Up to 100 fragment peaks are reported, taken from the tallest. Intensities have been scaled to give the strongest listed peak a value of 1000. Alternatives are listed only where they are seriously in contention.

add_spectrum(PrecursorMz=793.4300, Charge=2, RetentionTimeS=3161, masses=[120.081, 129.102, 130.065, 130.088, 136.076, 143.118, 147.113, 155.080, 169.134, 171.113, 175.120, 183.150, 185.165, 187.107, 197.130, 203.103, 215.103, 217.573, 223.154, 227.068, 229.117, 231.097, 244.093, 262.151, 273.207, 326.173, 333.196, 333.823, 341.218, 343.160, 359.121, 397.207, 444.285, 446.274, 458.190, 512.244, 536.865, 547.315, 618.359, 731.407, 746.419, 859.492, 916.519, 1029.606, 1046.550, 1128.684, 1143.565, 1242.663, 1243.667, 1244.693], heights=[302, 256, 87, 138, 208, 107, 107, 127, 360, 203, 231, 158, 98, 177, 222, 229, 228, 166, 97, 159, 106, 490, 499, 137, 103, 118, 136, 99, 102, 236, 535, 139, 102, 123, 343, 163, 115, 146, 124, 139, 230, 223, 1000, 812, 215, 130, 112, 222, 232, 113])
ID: VDQDVLGLQATLASR
Confidence: secure, 99%
PTMs: none
Monoisotopic mass: 1584.8471 Da
Precursor mass error: -1.1 ppm
Bonds covered: 12 of 14
Residues the ladder does not order: V1-D2, L12-A13
Explained peaks: 175.120 is y1, 187.107 is a2, 215.103 is b2, 262.151 is y2, 343.160 is b3, 359.121 is internal DQD, 446.274 is y4, 458.190 is b4, 547.315 is y5, 618.359 is y6, 746.419 is y7, 859.492 is y8, 916.519 is y9, 1029.606 is y10, 1128.684 is y11

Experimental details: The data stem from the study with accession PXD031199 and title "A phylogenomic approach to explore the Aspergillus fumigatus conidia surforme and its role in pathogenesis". Experimental condition: material: conidial surface peptides (trypsin shaving); medium: potato dextrose agar. Peptides were produced with trypsin as the protease. Data were collected on Q Exactive HF.